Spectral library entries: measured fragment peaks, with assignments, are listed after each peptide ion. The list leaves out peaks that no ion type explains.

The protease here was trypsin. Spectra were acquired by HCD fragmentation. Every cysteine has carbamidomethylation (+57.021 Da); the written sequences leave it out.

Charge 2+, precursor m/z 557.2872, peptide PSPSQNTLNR
#1 84.045/83 = imm Q-NH3
#2 86.097/193 = imm L/I
#3 101.072/175 = imm Q
#4 157.097/1000 = a2
#5 157.110/93 = y1-H2O
#6 167.081/94 = b2-H2O
#7 175.119/177 = y1
#8 185.092/709 = b2
#9 216.097/60 = internal SQ
#10 289.162/92 = y2
#11 295.140/73 = internal PSQ-H2O
#12 313.151/99 = internal PSQ
#13 402.244/88 = y3
#14 456.240/79 = y8-H2O^2
#15 456.737/80 = y8-H2O^2+i
#16 465.244/917 = y8^2
#17 503.294/126 = y4
#18 508.760/170 = y9^2
#19 617.337/342 = y5
#20 728.368/81 = y6-NH3
#21 745.397/295 = y6
#22 832.429/639 = y7
#23 929.482/815 = y8
#24 1016.507/221 = y9
P(correct): 99%

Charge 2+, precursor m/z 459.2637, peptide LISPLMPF
#1 70.066/1000 = imm P
#2 86.097/608 = imm L/I
#3 104.054/113 = imm M
#4 120.081/83 = imm F
#5 183.149/114 = internal PL-CO
#6 185.093/70 = internal SP
#7 199.181/211 = a2
#8 211.144/196 = internal PL
#9 227.176/61 = b2
#10 263.139/762 = y2
#11 280.167/33 = internal ISP-H2O
#12 298.177/212 = internal ISP
#13 314.209/34 = b3
#14 342.185/57 = internal PLM
#15 394.181/40 = y3
#16 411.261/49 = b4
#17 429.216/63 = internal SPLM
P(correct): 98%